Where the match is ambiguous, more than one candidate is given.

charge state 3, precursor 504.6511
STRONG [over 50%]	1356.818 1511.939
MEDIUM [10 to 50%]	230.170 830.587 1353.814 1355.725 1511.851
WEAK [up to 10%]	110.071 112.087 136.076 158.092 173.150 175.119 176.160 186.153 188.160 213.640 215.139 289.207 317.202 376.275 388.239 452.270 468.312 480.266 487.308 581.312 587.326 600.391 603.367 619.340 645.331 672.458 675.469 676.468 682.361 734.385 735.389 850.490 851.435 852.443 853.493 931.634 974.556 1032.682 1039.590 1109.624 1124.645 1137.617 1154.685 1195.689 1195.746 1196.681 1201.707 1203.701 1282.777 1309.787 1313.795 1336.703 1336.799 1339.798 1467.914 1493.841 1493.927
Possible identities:
1. [+229.1629]-SYTTPK[+229.1629]K[+229.1629], probable
Modifications: a TMT 6/10/11-plex tag on the N-terminus, a TMT 6/10/11-plex tag on K6 and a TMT 6/10/11-plex tag on K7
Monoisotopic mass: 1510.9328 Da
Precursor error: -0.9 ppm
Intensity explained: 38%
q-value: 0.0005
Neutral mass: 1510.931 Da
Peak labels: y1 (376.275), y3 (830.587), y4 (931.634), y5 (1032.682), y6 (1195.746), b1 (317.202), b2 (480.266), b3 (581.312), b4 (682.361), a1 (289.207), a2 (452.270), precursor (1511.939), Imm-Y (136.076), tag ion (230.170)

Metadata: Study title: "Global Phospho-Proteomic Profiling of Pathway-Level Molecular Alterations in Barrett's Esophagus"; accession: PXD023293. Sample species: Homo sapiens. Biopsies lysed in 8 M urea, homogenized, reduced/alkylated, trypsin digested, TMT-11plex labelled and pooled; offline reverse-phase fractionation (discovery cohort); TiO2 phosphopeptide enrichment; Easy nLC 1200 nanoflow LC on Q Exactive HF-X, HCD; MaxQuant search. The sample: material: esophageal biopsy; multiplexed: Barrett's esophagus, paired adjacent normal and non-Barrett's control biopsies. The sample was digested using trypsin. Data acquired on Q Exactive HF-X. The software merged each recognised isotope cluster into one peak at charge 1.